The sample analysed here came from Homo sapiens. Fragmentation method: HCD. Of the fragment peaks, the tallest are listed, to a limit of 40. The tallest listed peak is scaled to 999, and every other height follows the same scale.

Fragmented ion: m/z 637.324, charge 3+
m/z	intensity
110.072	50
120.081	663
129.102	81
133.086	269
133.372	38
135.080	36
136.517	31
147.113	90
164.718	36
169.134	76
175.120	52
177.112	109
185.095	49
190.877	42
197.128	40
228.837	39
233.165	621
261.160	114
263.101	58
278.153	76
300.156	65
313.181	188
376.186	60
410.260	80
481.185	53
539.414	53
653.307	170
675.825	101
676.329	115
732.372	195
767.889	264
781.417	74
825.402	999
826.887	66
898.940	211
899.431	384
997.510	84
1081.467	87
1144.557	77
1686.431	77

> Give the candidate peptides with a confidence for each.
- LFDALLRPDTDFGGNMK (confidence 99%)

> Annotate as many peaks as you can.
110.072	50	?
120.081	663	imm(F)
129.102	81	y1-18
133.086	269	?
133.372	38	?
135.080	36	?
136.517	31	?
147.113	90	y1
164.718	36	?
169.134	76	?
175.120	52	?
177.112	109	?
185.095	49	?
190.877	42	?
197.128	40	?
228.837	39	?
233.165	621	a2
261.160	114	b2
263.101	58	internal FD
278.153	76	y2
300.156	65	internal DAL
313.181	188	?
376.186	60	b3
410.260	80	?
481.185	53	?
539.414	53	?
653.307	170	y6
675.825	101	y12^2+
676.329	115	y12^2+ isotope
732.372	195	y13^2+
767.889	264	y14^2+
781.417	74	?
825.402	999	y15^2+
826.887	66	?
898.940	211	y16^2+
899.431	384	?
997.510	84	?
1081.467	87	y10
1144.557	77	?
1686.431	77	?